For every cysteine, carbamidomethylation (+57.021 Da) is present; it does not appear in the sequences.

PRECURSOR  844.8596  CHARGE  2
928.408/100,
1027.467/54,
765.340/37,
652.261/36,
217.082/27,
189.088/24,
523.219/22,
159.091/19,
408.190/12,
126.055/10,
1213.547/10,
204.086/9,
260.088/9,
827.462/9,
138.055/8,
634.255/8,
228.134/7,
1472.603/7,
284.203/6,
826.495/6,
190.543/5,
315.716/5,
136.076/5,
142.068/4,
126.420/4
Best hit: SESGDWVYLEDCTK
Estimated confidence: 0.99
Alternatives: none found
Monoisotopic mass: 1687.7036 Da
Error: +0.6 ppm
Intensity explained: 82%
Backbone bonds with an ion: 8 of 13
Source protein: Uncharacterized protein LOC113494126 isoform X1 (LOC113494126, A0A7E5VIJ3)
Residues: 1923-1936
Taxon: Trichoplusia ni
Order not shown by the fragments: S1-E2, S3-D5, C12-K14
Peak identities: 408.190 = y3, 523.219 = y4, 652.261 = y5, 765.340 = y6, 928.408 = y7, 1027.467 = y8, 1213.547 = y9, 217.082 = b2, 634.255 = y5-H2O, 189.088 = a2, 260.088 = SGD internal, 136.076 = immonium Y, 159.091 = immonium W

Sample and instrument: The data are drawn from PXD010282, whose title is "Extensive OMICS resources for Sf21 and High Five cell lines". Species in the dataset: Spodoptera frugiperda and Trichoplusia ni. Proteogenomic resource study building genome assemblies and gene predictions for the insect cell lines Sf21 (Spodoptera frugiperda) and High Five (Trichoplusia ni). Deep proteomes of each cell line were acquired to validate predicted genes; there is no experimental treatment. Conditions of this sample: strain: High Five; material: cells; extract: tryptic peptides, high pH reversed-phase prefractionated; method: MaxQuant Andromeda peak list, HCD FTMS. Proteolytic enzyme: trypsin. Charge deconvolution was applied to those fragments whose charge was readable.